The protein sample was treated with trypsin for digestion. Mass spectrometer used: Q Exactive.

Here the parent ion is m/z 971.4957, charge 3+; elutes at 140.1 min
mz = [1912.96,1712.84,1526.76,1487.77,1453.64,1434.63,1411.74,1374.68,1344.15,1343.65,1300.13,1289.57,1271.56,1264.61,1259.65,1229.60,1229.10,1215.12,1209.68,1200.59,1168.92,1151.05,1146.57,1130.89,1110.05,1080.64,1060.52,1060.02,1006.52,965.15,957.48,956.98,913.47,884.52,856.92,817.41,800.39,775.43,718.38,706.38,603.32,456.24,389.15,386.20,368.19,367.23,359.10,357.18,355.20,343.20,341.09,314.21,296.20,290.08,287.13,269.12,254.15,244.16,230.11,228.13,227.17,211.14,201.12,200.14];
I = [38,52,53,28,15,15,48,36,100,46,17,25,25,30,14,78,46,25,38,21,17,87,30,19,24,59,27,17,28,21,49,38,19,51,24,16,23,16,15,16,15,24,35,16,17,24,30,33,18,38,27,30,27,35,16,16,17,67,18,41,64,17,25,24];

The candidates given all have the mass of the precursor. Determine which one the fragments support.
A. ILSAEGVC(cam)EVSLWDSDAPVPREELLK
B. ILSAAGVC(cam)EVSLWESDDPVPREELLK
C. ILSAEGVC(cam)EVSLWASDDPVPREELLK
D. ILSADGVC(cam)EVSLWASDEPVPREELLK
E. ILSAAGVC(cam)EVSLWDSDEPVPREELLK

Option E. Count the b and y ions that match: 7 for A, 17 for B, 7 for C, 10 for D and 20 for E.

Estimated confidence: almost certain
Annotated peaks: y(7) 884.52, y(9) 1080.64, y(10) 1209.68, y(12) 1411.74, y(12)^2 706.38, y(13) 1526.76, y(14) 1712.84, y(14)^2 856.92, y(15)^2 913.47, y(16) 1912.96, y(16)^2 956.98, y(17)^2 1006.52, y(19)^2 1151.05, y(20)^2 1200.59, y(21)^2 1229.10, y(22)^2 1264.61, y(23)^2 1300.13, y(24)^2 1343.65, b(2) 227.17, b(3) 314.21, b(3)-H2O 296.20, b(4)-H2O 367.23, b(25)-H2O^2 1374.68, int(LS) 201.12, int(AGV) 228.13, int(SAA) 230.11, int(SAAG) 287.13, int(C(cam)E) 290.08, int(LSAA) 343.20, int(VC(cam)E) 389.15, y(16)^2 iso1 957.48, y(21)^2 iso1 1229.60, y(24)^2 iso1 1344.15